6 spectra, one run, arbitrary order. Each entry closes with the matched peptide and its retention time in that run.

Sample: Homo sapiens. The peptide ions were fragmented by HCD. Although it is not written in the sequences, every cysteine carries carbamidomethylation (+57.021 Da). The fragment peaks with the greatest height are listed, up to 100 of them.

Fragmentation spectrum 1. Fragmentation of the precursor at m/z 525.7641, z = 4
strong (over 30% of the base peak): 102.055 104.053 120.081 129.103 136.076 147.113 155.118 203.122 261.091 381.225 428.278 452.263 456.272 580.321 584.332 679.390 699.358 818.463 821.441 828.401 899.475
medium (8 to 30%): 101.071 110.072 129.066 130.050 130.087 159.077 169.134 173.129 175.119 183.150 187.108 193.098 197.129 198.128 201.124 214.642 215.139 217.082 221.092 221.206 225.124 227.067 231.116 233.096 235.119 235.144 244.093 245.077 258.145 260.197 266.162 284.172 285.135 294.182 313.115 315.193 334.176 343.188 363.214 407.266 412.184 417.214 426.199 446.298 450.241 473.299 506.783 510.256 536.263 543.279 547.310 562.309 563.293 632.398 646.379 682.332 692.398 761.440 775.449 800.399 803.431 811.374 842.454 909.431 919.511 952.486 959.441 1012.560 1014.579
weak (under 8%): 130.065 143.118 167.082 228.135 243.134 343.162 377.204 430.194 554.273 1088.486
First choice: RWIQDEMELGYVQAPHK, very high
Ion assignments:
Q immonium 101.071
E immonium 102.055
M immonium 104.053
H immonium 110.072
y1-H2O+ 129.103
y1-NH3+ 130.087
Y immonium 136.076
y1+ 147.113
internal GY-CO 193.098
internal EL-CO 215.139
internal DE-CO 217.082
internal GY 221.092
internal EL-H2O 225.124
internal DE-H2O 227.067
internal VQ 228.135
internal EM-CO 233.096
internal PH 235.119
internal EL 243.134
internal QD 244.093
internal DE 245.077
internal EM 261.091
y2-H2O+ 266.162
y2+ 284.172
a2+ 315.193
internal LGY 334.176
b2+ 343.188
y3-H2O+ 363.214
y3+ 381.225
a3+ 428.278
y8++ 450.241
y4+ 452.263
b3+ 456.272
y9++ 506.783
y5-NH3+ 563.293
y5+ 580.321
b4+ 584.332
y6+ 679.390
b5-NH3+ 682.332
b5+ 699.358
b6-NH3+ 811.374
b6+ 828.401
y7+ 842.454
y8+ 899.475
b7+ 959.441
y9+ 1012.560
b8+ 1088.486
Retention time: 62.1 min

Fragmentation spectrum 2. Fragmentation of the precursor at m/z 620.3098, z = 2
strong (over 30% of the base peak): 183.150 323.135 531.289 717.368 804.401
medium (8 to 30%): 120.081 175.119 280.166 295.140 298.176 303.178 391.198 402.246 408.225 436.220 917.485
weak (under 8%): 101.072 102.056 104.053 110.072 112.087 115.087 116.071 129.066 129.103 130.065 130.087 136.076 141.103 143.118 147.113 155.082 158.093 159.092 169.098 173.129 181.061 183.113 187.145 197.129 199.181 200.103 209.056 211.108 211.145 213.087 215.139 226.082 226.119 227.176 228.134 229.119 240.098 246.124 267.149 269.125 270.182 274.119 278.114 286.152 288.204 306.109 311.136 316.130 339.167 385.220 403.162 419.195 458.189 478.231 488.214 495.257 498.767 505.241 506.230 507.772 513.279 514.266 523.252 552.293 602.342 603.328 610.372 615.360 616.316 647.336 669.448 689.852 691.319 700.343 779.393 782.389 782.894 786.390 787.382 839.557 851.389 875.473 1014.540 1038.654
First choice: (-17.03)-QNPISWEVQR, very high
Ion assignments:
Q immonium 101.072
E immonium 102.056
R-NH3 immonium 112.087
y1-NH3+ 158.093
W immonium 159.092
y1+ 175.119
internal PI-CO 183.150
b2-NH3+ 209.056
internal EV-H2O 211.108
internal PI 211.145
b2+ 226.082
internal VQ 228.134
internal EV 229.119
internal SW-CO 246.124
internal SW 274.119
internal PIS-H2O 280.166
y2-NH3+ 286.152
a3+ 295.140
internal PIS 298.176
y2+ 303.178
b3-NH3+ 306.109
internal WE 316.130
b3+ 323.135
y3-NH3+ 385.220
y3+ 402.246
internal SWE 403.162
a4+ 408.225
b4-NH3+ 419.195
b4+ 436.220
a5+ 495.257
y8-H2O++ 498.767
b5-H2O+ 505.241
b5-NH3+ 506.230
y8++ 507.772
y4-H2O+ 513.279
y4-NH3+ 514.266
b5+ 523.252
y4+ 531.289
b6-H2O+ 691.319
y5-NH3+ 700.343
y5+ 717.368
y6-H2O+ 786.390
y6-NH3+ 787.382
y6+ 804.401
y7+ 917.485
y8+ 1014.540
Retention time: 64.1 min

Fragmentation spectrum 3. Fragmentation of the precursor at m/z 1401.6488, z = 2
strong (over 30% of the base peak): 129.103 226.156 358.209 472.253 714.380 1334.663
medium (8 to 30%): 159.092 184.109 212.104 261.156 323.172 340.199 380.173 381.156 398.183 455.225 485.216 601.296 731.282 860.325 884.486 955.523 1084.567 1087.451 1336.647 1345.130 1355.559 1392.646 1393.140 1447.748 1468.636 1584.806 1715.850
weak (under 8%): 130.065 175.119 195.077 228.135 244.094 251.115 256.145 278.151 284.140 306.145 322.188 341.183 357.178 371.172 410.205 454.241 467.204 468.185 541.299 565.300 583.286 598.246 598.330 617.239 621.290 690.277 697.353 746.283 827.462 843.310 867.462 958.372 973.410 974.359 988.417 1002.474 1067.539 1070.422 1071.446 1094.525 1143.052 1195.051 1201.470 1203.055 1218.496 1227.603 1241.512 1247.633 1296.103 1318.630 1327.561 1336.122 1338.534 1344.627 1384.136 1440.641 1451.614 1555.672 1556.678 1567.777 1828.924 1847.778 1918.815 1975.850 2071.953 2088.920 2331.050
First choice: NPWSMDENLMHISYEAGILENPKN, very high
Ion assignments:
W immonium 159.092
a2+ 184.109
b2-NH3+ 195.077
b2+ 212.104
internal PK 226.156
internal NL 228.135
internal EN 244.094
internal PW-CO 256.145
y2+ 261.156
internal PW 284.140
y3-H2O+ 340.199
y3-NH3+ 341.183
internal ENL 357.178
y3+ 358.209
internal PWS 371.172
b3-H2O+ 380.173
b3-NH3+ 381.156
b3+ 398.183
y4-H2O+ 454.241
y4-NH3+ 455.225
b4-H2O+ 467.204
b4-NH3+ 468.185
y4+ 472.253
b4+ 485.216
y5-H2O+ 583.286
b5-H2O+ 598.246
y5+ 601.296
internal PWSMD 617.239
y6-NH3+ 697.353
y6+ 714.380
b6+ 731.282
internal PWSMDE 746.283
y7+ 827.462
b7+ 860.325
y8-NH3+ 867.462
y8+ 884.486
y9+ 955.523
b17++ 988.417
y10-NH3+ 1067.539
b9-NH3+ 1070.422
y10+ 1084.567
b9+ 1087.451
b10-NH3+ 1201.470
y21++ 1203.055
b10+ 1218.496
y11+ 1247.633
y22++ 1296.103
a11+ 1327.561
y12+ 1334.663
y23-NH3++ 1336.122
b11-NH3+ 1338.534
y23++ 1344.627
y23++ isotope 1345.130
b11+ 1355.559
p-H2O++ 1392.646
p-NH3++ 1393.140
a12+ 1440.641
y13+ 1447.748
b12-NH3+ 1451.614
b12+ 1468.636
b13+ 1555.672
b13+ isotope 1556.678
y14-NH3+ 1567.777
y14+ 1584.806
y15+ 1715.850
y16+ 1828.924
b15+ 1847.778
b16+ 1918.815
b17+ 1975.850
b18+ 2088.920
b20+ 2331.050
Retention time: 97.4 min

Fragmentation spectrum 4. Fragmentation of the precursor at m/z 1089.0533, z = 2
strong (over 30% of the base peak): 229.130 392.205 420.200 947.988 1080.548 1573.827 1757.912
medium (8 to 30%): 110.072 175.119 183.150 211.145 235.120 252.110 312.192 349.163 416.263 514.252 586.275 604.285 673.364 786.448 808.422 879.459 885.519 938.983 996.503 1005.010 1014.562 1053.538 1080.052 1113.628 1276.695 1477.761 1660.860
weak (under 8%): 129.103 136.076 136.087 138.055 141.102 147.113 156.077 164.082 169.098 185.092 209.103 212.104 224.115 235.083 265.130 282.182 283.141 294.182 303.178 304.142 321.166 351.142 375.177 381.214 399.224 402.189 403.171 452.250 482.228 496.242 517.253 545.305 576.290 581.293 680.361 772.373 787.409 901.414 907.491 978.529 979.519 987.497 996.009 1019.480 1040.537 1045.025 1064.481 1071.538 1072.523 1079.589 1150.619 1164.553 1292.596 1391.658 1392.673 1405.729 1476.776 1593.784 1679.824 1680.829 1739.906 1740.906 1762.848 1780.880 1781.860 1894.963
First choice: APNHPSPAEYVEVLQELQR, very high
Ion assignments:
H immonium 110.072
Y immonium 136.076
a2+ 141.102
b2+ 169.098
y1+ 175.119
internal PS 185.092
internal PN 212.104
internal NH-CO 224.115
internal HP 235.120
internal NH 252.110
b3-H2O+ 265.130
b3+ 283.141
y2+ 303.178
internal PNH 349.163
a4+ 392.205
b4-H2O+ 402.189
b4-NH3+ 403.171
y3+ 416.263
b4+ 420.200
internal PSPAE 482.228
b5+ 517.253
y4+ 545.305
a6+ 576.290
b6-H2O+ 586.275
b6+ 604.285
y5+ 673.364
b8+ 772.373
y6+ 786.448
y13++ 787.409
y15++ 879.459
y7+ 885.519
b9+ 901.414
y16-H2O++ 938.983
y16++ 947.988
y17-H2O++ 996.009
y17-NH3++ 996.503
y17++ 1005.010
y8+ 1014.562
y18-NH3++ 1045.025
y18++ 1053.538
b10+ 1064.481
p-H2O++ 1080.052
p-NH3++ 1080.548
y9+ 1113.628
y10+ 1276.695
b12+ 1292.596
b13+ 1391.658
b13+ isotope 1392.673
y11+ 1405.729
y12+ 1476.776
y13+ 1573.827
y14+ 1660.860
y15-H2O+ 1739.906
y15-H2O+ isotope 1740.906
y15+ 1757.912
y16+ 1894.963
Retention time: 85.3 min

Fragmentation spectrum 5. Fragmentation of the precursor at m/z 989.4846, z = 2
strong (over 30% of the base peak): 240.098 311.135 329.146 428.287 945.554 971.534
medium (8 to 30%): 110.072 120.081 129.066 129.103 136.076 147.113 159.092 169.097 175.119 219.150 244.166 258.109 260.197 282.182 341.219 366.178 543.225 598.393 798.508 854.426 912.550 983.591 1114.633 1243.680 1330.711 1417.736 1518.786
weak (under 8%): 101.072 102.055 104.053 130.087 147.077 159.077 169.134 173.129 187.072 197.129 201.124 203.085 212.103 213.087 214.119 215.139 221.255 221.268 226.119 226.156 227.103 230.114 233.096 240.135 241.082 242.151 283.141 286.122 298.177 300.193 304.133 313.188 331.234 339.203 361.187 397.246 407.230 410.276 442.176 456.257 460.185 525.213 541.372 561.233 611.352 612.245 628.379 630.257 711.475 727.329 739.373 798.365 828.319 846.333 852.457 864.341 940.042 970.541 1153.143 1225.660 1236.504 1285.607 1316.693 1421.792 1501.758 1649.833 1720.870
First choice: EQAMTSSEMANSLGLPALK, very high
Ion assignments:
Q immonium 101.072
a1+ 102.055
M immonium 104.053
y1-H2O+ 129.103
y1-NH3+ 130.087
y1+ 147.113
internal PA 169.097
internal SL-CO 173.129
internal SL 201.124
internal AM 203.085
a2+ 230.114
internal MT 233.096
b2-H2O+ 240.098
b2-NH3+ 241.082
b2+ 258.109
y2+ 260.197
internal LPA 282.182
internal AMT-H2O 286.122
internal AMT 304.133
b3-H2O+ 311.135
b3+ 329.146
y3+ 331.234
internal GLPA 339.203
y4-H2O+ 410.276
y4+ 428.287
b4-H2O+ 442.176
b4+ 460.185
y5+ 541.372
b5-H2O+ 543.225
b5+ 561.233
y6+ 598.393
b6-H2O+ 630.257
y7+ 711.475
y8+ 798.508
b8-H2O+ 846.333
b8+ 864.341
y9+ 912.550
y10+ 983.591
y11+ 1114.633
y12-H2O+ 1225.660
y12+ 1243.680
y13+ 1330.711
y14+ 1417.736
y15-NH3+ 1501.758
y15+ 1518.786
y16+ 1649.833
y17+ 1720.870
Retention time: 77.1 min

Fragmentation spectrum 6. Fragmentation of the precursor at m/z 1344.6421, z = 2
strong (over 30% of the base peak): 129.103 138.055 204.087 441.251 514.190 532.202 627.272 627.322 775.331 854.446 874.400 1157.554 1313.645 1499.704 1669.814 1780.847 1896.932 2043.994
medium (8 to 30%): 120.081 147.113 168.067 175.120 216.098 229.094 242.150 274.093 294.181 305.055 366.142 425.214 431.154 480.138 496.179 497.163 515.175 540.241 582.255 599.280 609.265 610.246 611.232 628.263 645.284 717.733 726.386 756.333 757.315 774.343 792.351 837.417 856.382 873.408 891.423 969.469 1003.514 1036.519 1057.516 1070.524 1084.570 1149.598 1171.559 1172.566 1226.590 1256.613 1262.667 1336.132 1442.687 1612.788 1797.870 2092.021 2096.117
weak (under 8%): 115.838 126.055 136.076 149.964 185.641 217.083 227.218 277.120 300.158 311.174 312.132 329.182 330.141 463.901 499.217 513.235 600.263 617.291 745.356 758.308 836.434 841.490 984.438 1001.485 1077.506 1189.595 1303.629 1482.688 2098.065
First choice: SDNNTIFVQGLGEGVSTDQVGEFFK, very high
Ion assignments:
F immonium 120.081
y1-H2O+ 129.103
y1+ 147.113
internal NT 216.098
internal TD 217.083
internal NN 229.094
internal EF 277.120
y2+ 294.181
internal LGE 300.158
internal NTI-H2O 311.174
internal NNT-H2O 312.132
internal NTI 329.182
internal NNT 330.141
b4+ 431.154
y3+ 441.251
b5-H2O+ 514.190
b5-NH3+ 515.175
b5+ 532.202
a6+ 617.291
b6-H2O+ 627.272
y5+ 627.322
b6-NH3+ 628.263
b6+ 645.284
y6+ 726.386
b7-H2O+ 774.343
b7-NH3+ 775.331
b7+ 792.351
y7-H2O+ 836.434
y7-NH3+ 837.417
y7+ 854.446
b8-H2O+ 873.408
b8-NH3+ 874.400
b8+ 891.423
y8+ 969.469
b9-H2O+ 1001.485
y9+ 1070.524
y10+ 1157.554
b11-NH3+ 1172.566
b11+ 1189.595
y11+ 1256.613
y12+ 1313.645
p-NH3++ 1336.132
y13+ 1442.687
y14-NH3+ 1482.688
y14+ 1499.704
y15+ 1612.788
y16+ 1669.814
y17-NH3+ 1780.847
y17+ 1797.870
y18+ 1896.932
y19+ 2043.994
Retention time: 95.9 min